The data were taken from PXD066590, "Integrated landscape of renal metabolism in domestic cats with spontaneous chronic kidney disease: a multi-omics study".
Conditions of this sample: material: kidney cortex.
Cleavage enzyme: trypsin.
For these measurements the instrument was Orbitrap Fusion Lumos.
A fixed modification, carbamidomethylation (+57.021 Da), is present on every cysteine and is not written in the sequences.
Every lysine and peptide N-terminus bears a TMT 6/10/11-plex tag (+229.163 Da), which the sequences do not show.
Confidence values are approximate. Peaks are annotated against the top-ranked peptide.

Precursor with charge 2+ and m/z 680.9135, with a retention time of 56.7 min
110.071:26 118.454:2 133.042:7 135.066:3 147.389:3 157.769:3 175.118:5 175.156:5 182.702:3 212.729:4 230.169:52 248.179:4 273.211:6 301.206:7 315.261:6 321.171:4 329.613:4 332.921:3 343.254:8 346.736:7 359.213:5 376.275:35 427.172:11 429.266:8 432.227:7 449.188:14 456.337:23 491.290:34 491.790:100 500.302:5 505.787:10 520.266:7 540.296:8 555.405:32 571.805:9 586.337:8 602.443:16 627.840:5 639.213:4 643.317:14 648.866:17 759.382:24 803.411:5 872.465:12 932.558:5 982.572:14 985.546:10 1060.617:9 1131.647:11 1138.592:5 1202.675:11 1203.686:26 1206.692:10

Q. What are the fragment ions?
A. 376.28 = y1 +K; 602.44 = y3 +LL; 932.56 = y7; 1060.62 = y9 +GA; 301.21 = b1 +A; 429.27 = b3 +GA; 500.30 = b4 +A; 759.38 = b7 +GSD; 872.47 = b8 +L; 985.55 = b9 +L; 273.21 = a1; 230.17 = intact tag

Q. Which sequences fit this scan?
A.
  AGAAGSDLLK	0.99

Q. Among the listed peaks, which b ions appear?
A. b1, b3, b4, b7, b8 and b9.

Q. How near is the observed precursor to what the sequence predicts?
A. Theoretical m/z 680.9137; mass error -0.2 ppm.

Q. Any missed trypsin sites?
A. The peptide contains none.

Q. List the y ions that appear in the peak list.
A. y1, y3, y7 and y9.